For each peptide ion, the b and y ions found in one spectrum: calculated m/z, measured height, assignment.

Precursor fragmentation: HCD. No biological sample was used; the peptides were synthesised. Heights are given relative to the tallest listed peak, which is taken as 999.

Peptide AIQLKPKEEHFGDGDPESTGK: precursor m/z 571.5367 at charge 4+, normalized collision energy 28
147.113[35] <y1>
185.128[318] <b2>
196.611[9] <y4^2>
204.134[78] <y2>
305.182[63] <y3>
309.658[999] <y6^2>
313.187[176] <b3>
367.172[22] <y7^2>
392.214[323] <y4>
426.271[39] <b4>
441.247[9] <b11^3>
454.782[5] <b8^2>
460.254[20] <b12^3>
498.596[36] <b13^3>
517.604[20] <b14^3>
521.257[174] <y5>
554.366[6] <b5>
555.241[52] <y11^2>
555.946[423] <b15^3>
577.260[40] <y16^3>
587.833[124] <b10^2>
618.309[558] <y6>
619.959[56] <y17^3>
623.770[21] <y12^2>
631.311[8] <b17^3>
657.653[191] <y18^3>
661.367[24] <b11^2>
689.878[5] <b12^2>
700.340[755] <y19^3>
733.336[112] <y7>
738.034[75] <y20^3>
747.391[26] <b13^2>
752.813[11] <y14^2>
775.902[29] <b14^2>
790.358[45] <y8>
816.860[6] <y15^2>
833.415[469] <b15^2>
865.387[116] <y16^2>
881.942[15] <b16^2>
905.385[25] <y9>
929.434[22] <y17^2>
946.463[12] <b17^2>
962.406[69] <y10>
1109.475[26] <y11>
1174.658[4] <b10>

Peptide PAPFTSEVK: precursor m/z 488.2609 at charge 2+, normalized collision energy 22
147.113[16] <y1>
169.097[457] <b2>
246.181[55] <y2>
266.150[3] <b3>
404.216[999] <y7^2>
413.218[3] <b4>
439.735[77] <y8^2>
462.256[12] <y4>
514.266[3] <b5>
563.304[37] <y5>
710.372[40] <y6>
730.341[23] <b7>
807.425[978] <y7>
829.409[10] <b8>
878.462[83] <y8>

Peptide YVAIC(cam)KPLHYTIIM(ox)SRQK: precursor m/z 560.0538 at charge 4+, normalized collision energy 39
147.113[999] <y1>
263.139[899] <b2>
334.176[327] <b3>
518.305[383] <y4>
578.313[164] <y9^2>
623.326[172] <b10^2>
646.843[484] <y10^2>
665.340[472] <y5>
703.385[138] <y11^2>
751.911[568] <y12^2>
778.424[540] <y6>
891.508[317] <y7>
895.974[261] <y14^2>
992.556[661] <y8>
1155.619[292] <y9>

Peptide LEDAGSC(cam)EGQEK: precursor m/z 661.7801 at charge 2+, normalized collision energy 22
147.113[63] <y1>
243.134[744] <b2>
276.155[79] <y2>
358.161[368] <b3>
404.214[24] <y3>
429.198[277] <b4>
447.685[25] <y8^2>
461.235[146] <y4>
483.203[23] <y9^2>
486.219[93] <b5>
540.717[244] <y10^2>
573.251[68] <b6>
590.278[87] <y5>
605.238[168] <y11^2>
733.282[39] <b7>
750.309[185] <y6>
837.341[227] <y7>
862.325[60] <b8>
894.362[666] <y8>
919.346[12] <b9>
965.399[290] <y9>
1047.405[42] <b10>
1080.426[999] <y10>
1176.447[57] <b11>
1209.469[72] <y11>

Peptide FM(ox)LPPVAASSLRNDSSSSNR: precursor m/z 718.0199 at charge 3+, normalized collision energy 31
175.119[83] <y1>
295.111[432] <b2>
408.195[113] <b3>
505.248[43] <b4>
637.290[64] <y6>
655.308[27] <y12^2>
690.827[36] <y13^2>
726.345[117] <y14^2>
775.880[43] <y15^2>
824.406[641] <y16^2>
872.932[999] <y17^2>
929.474[330] <y18^2>
930.475[149] <b9>

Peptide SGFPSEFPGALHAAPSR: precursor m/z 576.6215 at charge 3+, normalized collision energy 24
145.061[15] <b2>
175.119[4] <y1>
292.129[170] <b3>
319.672[36] <y6^2>
359.204[37] <y3>
376.214[5] <y7^2>
389.182[19] <b4>
430.241[41] <y4>
440.243[8] <y9^2>
476.214[6] <b5>
488.770[202] <y10^2>
501.278[58] <y5>
562.304[152] <y11^2>
605.257[9] <b6>
626.825[96] <y12^2>
638.337[36] <y6>
670.341[235] <y13^2>
718.868[999] <y14^2>
733.857[8] <b15^2>
751.421[11] <y7>
752.325[3] <b7>
792.402[11] <y15^2>
820.913[3] <y16^2>
822.458[4] <y8>
849.378[2] <b8>
879.480[11] <y9>
976.532[93] <y10>
1123.601[7] <y11>
1252.643[2] <y12>
1339.675[2] <y13>

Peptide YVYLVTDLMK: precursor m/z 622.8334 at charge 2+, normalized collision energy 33
147.113[67] <y1>
263.139[594] <b2>
278.153[119] <y2>
391.237[143] <y3>
426.202[158] <b3>
506.264[124] <y4>
539.286[28] <b4>
607.312[364] <y5>
706.380[603] <y6>
819.464[371] <y7>
854.429[11] <b7>
967.513[5] <b8>
982.528[999] <y8>
1081.596[74] <y9>

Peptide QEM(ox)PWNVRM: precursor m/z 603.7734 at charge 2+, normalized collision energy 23
150.058[230] <y1>
258.108[145] <b2>
306.159[196] <y2>
401.705[259] <y6^2>
405.144[149] <b3>
405.228[92] <y3>
475.223[185] <y7^2>
519.271[191] <y4>
529.248[72] <b8^2>
705.350[56] <y5>
802.403[999] <y6>
949.438[138] <y7>

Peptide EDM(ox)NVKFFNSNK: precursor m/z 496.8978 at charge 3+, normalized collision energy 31
147.113[328] <y1>
231.619[15] <y4^2>
245.077[37] <b2>
261.156[181] <y2>
305.153[78] <y5^2>
348.188[383] <y3>
378.687[77] <y6^2>
392.112[24] <b3>
442.735[944] <y7^2>
462.231[862] <y4>
492.269[264] <y8^2>
549.291[388] <y9^2>
605.224[25] <b5>
609.299[852] <y5>
622.808[253] <y10^2>
680.322[190] <y11^2>
756.367[999] <y6>
884.462[171] <y7>
983.531[17] <y8>

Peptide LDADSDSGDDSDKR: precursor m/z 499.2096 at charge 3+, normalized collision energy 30
152.111[22] <y2^2>
175.119[173] <y1>
229.118[690] <b2>
253.140[25] <y4^2>
300.155[64] <b3>
303.214[641] <y2>
310.654[44] <y5^2>
368.167[27] <y6^2>
396.678[86] <y7^2>
415.182[38] <b4>
418.241[40] <y3>
440.194[478] <y8^2>
497.707[235] <y9^2>
502.214[10] <b5>
505.273[165] <y4>
541.223[813] <y10^2>
598.737[600] <y11^2>
617.241[13] <b6>
620.300[245] <y5>
634.255[987] <y12^2>
691.769[999] <y13^2>
735.327[149] <y6>
792.348[455] <y7>
879.380[536] <y8>
994.407[240] <y9>
1081.439[190] <y10>
1196.466[84] <y11>

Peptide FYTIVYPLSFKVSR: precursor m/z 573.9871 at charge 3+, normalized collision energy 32
175.119[30] <y1>
245.161[7] <y4^2>
262.151[33] <y2>
311.139[278] <b2>
318.695[17] <y5^2>
361.219[68] <y3>
362.211[68] <y6^2>
412.187[117] <b3>
418.753[55] <y7^2>
467.279[999] <y8^2>
489.314[67] <y4>
525.271[5] <b4>
548.811[452] <y9^2>
598.345[127] <y10^2>
624.339[2] <b5>
636.383[81] <y5>
654.887[38] <y11^2>
705.411[48] <y12^2>
723.415[209] <y6>
786.943[4] <y13^2>
836.499[96] <y7>
933.552[626] <y8>
1096.615[192] <y9>
1195.683[113] <y10>
1308.767[4] <y11>